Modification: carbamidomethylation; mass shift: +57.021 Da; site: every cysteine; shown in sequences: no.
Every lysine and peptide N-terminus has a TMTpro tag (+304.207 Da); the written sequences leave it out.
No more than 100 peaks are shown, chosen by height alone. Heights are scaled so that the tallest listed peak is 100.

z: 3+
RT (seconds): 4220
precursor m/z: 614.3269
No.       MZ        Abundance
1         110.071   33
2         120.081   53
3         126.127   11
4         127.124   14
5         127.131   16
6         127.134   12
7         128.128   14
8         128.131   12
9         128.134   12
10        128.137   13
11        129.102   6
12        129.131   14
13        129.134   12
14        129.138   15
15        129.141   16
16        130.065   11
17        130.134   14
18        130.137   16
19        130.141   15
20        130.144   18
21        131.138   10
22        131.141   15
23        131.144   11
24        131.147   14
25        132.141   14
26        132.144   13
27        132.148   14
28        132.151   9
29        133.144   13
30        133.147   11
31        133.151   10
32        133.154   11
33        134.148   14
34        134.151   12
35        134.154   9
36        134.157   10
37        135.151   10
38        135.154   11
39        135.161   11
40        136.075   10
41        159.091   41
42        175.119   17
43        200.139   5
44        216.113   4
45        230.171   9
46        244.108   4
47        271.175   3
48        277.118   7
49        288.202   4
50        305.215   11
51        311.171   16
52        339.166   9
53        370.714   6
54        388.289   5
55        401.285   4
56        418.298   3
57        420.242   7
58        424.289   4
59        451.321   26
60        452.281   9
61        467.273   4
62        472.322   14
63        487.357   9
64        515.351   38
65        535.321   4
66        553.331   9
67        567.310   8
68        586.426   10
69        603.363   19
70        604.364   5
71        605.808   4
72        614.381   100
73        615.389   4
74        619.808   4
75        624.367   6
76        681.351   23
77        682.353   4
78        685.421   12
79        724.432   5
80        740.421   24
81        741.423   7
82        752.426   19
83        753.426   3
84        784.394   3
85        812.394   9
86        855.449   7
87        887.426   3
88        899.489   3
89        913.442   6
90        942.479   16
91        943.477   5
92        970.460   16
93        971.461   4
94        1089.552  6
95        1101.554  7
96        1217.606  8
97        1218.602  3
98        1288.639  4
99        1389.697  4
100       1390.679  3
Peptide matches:
- FTAGAFSDHMALLR | 99%
PTMs: only the fixed ones
Formula: C77[13C]7H130N20[15N]2O22S
Calculated monoisotopic mass: 1839.9626 Da
Mass error: -2.0 ppm
Explained intensity: 65%
Backbone bonds with an ion: 12 of 13
Organism: Homo sapiens
Precursor neutral mass: 1839.959 Da
Order not fixed by the main ion series: G4-A5
Fragment matches: [(175.12, "y1"), (288.20, "y2"), (401.29, "y3"), (472.32, "y4"), (603.36, "y5"), (740.42, "y6"), (370.71, "y6++"), (855.45, "y7"), (942.48, "y8"), (1089.55, "y9"), (1217.61, "y11"), (1288.64, "y12"), (1389.70, "y13"), (452.28, "b1"), (553.33, "b2"), (624.37, "b3"), (752.43, "b5"), (899.49, "b6"), (1101.55, "b8"), (619.81, "b9++"), (271.18, "y2-NH3"), (535.32, "b2-H2O"), (424.29, "a1"), (724.43, "a5"), (110.07, "H immonium"), (120.08, "F immonium"), (305.22, "whole tag"), (126.13, "reporter"), (127.12, "reporter"), (127.13, "reporter"), (127.13, "reporter"), (128.13, "reporter"), (128.13, "reporter"), (128.13, "reporter"), (128.14, "reporter"), (129.13, "reporter"), (129.13, "reporter"), (129.14, "reporter"), (129.14, "reporter"), (130.13, "reporter"), (130.14, "reporter"), (130.14, "reporter"), (130.14, "reporter"), (131.14, "reporter"), (131.14, "reporter"), (131.14, "reporter"), (131.15, "reporter"), (132.14, "reporter"), (132.14, "reporter"), (132.15, "reporter"), (132.15, "reporter"), (133.14, "reporter"), (133.15, "reporter"), (133.15, "reporter"), (133.15, "reporter"), (134.15, "reporter"), (134.15, "reporter"), (134.15, "reporter"), (134.16, "reporter"), (135.15, "reporter"), (135.15, "reporter"), (135.16, "reporter"), (604.36, "y5 isotope"), (741.42, "y6 isotope"), (753.43, "b5 isotope"), (943.48, "y8 isotope"), (1218.60, "y11 isotope")]

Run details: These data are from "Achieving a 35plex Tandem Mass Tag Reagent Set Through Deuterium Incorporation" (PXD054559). The analysed material came from Homo sapiens. Sample conditions: material: cells. Digestion was done with trypsin. Fragmentation was carried out by HCD.